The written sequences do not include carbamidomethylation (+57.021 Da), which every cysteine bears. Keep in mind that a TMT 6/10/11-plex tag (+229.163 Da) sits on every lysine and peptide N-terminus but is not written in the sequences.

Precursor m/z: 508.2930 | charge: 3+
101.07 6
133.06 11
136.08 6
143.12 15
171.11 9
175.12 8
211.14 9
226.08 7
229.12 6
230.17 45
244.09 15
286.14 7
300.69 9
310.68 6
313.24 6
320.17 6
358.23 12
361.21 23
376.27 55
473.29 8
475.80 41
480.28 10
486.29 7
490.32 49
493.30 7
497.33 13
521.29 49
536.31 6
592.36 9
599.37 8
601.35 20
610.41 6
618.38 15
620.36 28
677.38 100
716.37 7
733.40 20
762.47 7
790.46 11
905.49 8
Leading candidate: GAYVGIDQNK
Match confidence: 0.99
Also possible: none close
Mods: only the fixed ones; Precursor mass error: +1.0 ppm; Intensity explained: 73%; Bond coverage: 8 of 9; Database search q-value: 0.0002; Residues the ladder does not order: G1-A2
Fragment matches: 376.27 = y1+ | 490.32 = y2+ | 618.38 = y3+ | 733.40 = y4+ | 358.23 = b2+ | 521.29 = b3+ | 620.36 = b4+ | 677.38 = b5+ | 790.46 = b6+ | 905.49 = b7+ | 473.29 = y2-NH3+ | 601.35 = y3-NH3+ | 716.37 = y4-NH3+ | 493.30 = a3+ | 762.47 = a6+ | 143.12 = int GI-CO | 171.11 = int GI | 229.12 = int ID | 244.09 = int DQ | 286.14 = int GID | 101.07 = Imm-Q | 136.08 = Imm-Y | 230.17 = cleaved tag

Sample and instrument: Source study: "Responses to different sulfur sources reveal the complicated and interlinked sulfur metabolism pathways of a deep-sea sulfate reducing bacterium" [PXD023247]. This one is from Oceanidesulfovibrio marinus. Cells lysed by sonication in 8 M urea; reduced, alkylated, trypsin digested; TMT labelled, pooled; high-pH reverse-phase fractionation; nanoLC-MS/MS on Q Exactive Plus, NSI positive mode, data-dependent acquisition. Proteolysis: trypsin. Instrument: Q Exactive Plus (fragmentation by HCD).